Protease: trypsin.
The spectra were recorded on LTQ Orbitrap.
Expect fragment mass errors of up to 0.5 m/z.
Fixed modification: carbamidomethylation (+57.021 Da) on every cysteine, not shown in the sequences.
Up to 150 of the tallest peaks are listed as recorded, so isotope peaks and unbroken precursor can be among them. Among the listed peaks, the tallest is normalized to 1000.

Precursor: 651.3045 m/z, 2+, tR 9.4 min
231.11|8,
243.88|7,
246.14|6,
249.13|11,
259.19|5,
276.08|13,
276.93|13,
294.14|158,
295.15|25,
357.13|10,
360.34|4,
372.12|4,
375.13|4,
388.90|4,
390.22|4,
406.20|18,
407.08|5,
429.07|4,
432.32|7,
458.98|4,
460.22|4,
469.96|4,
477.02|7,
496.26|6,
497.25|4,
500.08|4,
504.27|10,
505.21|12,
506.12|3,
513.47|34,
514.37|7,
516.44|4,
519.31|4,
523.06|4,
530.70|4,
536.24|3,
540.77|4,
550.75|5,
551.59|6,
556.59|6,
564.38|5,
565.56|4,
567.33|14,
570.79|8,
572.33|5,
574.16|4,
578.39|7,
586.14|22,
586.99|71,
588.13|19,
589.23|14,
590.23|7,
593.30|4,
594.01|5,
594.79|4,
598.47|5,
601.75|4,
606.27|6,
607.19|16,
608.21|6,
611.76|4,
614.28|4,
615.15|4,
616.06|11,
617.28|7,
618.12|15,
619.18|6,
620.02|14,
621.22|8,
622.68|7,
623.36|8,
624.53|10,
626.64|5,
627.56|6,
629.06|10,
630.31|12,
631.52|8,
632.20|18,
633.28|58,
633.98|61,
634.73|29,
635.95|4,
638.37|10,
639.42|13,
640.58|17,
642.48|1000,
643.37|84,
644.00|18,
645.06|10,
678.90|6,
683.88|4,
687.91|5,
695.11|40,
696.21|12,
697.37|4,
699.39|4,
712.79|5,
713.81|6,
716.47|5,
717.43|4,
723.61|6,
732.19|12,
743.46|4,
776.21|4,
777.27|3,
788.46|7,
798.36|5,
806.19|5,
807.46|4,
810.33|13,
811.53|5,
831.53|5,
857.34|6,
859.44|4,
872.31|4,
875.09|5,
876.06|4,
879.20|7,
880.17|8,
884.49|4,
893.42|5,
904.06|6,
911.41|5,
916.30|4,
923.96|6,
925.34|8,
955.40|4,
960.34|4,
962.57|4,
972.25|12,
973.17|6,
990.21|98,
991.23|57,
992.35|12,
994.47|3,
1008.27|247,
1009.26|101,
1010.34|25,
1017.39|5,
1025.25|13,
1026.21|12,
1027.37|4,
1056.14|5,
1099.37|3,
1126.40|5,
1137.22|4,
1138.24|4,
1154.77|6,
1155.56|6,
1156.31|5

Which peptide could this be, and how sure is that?
* EFTNDKASDFK: 99%

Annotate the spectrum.
mz,ion
642.48,precursor-H2O²⁺
1008.27,b9
294.14,y2
1009.26,b9 13C
990.21,b9-H2O
586.99,y10²⁺
695.11,y6
513.47,y9²⁺
696.21,y6 13C

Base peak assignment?
Identity of m/z 642.48: precursor-H2O²⁺ - the whole peptide after loss of water.

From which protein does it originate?
ABC transporter substrate-binding protein (GJQ57_18930, A0A7X2HQC3, Ralstonia pickettii), residues 201 to 211; number of other genes with the same peptide: 2.

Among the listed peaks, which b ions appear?
b9.

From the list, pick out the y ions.
y2, y6, y9 and y10.